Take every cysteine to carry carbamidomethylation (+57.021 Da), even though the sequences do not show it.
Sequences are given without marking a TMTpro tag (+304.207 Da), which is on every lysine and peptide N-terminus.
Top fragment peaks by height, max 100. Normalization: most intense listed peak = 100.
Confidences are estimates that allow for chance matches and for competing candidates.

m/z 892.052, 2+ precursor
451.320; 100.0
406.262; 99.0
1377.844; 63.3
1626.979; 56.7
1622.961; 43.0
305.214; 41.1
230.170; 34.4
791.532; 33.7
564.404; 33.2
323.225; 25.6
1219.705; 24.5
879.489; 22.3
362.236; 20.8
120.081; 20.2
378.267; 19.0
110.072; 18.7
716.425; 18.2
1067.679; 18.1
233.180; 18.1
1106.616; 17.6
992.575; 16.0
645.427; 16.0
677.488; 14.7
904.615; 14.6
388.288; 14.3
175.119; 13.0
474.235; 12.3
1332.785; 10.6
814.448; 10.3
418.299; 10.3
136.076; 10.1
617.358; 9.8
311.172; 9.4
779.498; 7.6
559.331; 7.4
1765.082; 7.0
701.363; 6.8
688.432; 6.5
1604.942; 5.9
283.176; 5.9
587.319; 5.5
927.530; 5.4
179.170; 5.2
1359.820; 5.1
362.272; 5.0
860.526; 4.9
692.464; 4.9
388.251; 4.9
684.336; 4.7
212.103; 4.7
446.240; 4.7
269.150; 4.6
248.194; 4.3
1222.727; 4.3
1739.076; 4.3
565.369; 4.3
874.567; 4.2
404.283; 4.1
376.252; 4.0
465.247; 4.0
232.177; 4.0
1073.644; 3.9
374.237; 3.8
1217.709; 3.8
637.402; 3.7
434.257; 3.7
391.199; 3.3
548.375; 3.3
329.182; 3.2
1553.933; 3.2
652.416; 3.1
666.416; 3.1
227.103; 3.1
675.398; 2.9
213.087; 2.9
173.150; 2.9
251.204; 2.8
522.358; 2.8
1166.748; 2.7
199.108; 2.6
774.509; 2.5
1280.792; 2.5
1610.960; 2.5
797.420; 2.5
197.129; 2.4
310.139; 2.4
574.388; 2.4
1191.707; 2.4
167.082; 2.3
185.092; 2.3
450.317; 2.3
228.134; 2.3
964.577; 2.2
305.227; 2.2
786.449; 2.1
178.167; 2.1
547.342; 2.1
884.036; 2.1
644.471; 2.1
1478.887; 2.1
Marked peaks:
- 451.32: y1 +K
- 564.40: y2 +L
- 677.49: y3 +L
- 791.53: y4 +N
- 904.62: y5 +I
- 1067.68: y6 +Y
- 1166.75: y7 +V
- 1280.79: y9 +GG
- 1377.84: y10 +P
- 406.26: b1 +T
- 617.36: b4 +PGG
- 716.43: b5 +V
- 879.49: b6 +Y
- 992.58: b7 +I
- 1106.62: b8 +N
- 1219.71: b9 +L
- 1332.79: b10 +L
- 774.51: y4-NH3
- 378.27: a1
- 688.43: a5
- 964.58: a7
- 1191.71: a9
- 212.10: PGG internal
- 228.13: IN internal
- 311.17: PGGV internal
- 391.20: YIN internal
- 474.24: PGGVY internal
- 587.32: PGGVYI internal
- 136.08: imm(Y)
- 305.21: cleaved tag
Ranking:
#1 TPGGVYINLLK (confidence 99%)
Elemental formula: C71[13C]14H141N15[15N]4O21 | Calculated mass: 1782.0901 Da | Cleavages seen: 9 of 10 | Order taken from the database: none

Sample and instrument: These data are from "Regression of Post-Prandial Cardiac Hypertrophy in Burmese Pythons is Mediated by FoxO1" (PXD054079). The sample derives from Python bivittatus. Conditions of this sample: material: heart ventricle tissue; mixed: pooled feeding timepoints (TMT multiplex). The peptides result from digestion with trypsin. The spectra were recorded on Q Exactive HF-X. Peaks come from MaxQuant's processed lists, in which most multiply charged fragments are given as 1+.